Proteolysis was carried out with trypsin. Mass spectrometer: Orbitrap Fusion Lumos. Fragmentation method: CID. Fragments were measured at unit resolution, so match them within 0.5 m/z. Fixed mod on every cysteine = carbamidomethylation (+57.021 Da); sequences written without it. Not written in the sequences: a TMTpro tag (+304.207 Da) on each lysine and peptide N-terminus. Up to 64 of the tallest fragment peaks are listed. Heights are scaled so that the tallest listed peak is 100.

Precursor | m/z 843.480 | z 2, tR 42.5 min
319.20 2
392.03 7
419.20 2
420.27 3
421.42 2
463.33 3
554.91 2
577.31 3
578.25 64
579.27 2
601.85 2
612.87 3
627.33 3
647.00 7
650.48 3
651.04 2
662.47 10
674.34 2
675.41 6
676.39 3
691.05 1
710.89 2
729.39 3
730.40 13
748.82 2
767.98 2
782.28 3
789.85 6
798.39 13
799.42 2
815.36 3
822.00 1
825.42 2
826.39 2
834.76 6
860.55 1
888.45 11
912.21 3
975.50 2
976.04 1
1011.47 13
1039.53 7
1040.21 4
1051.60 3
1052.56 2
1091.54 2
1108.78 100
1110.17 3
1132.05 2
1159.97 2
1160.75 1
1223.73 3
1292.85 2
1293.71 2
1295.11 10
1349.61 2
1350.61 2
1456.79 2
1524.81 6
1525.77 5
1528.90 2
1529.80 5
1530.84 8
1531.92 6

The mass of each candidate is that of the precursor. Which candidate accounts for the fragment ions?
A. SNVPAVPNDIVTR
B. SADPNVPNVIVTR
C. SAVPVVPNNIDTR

Choice B (SADPNVPNVIVTR).

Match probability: 99%
Peaks accounted for:
y7: 798.39
y9: 1011.47
y10: 1108.78
y11: 1223.73
b2: 463.33
b3: 578.25
b4: 675.41
b6: 888.45
b3 isotope: 579.27
b4 isotope: 676.39
y7 isotope: 799.42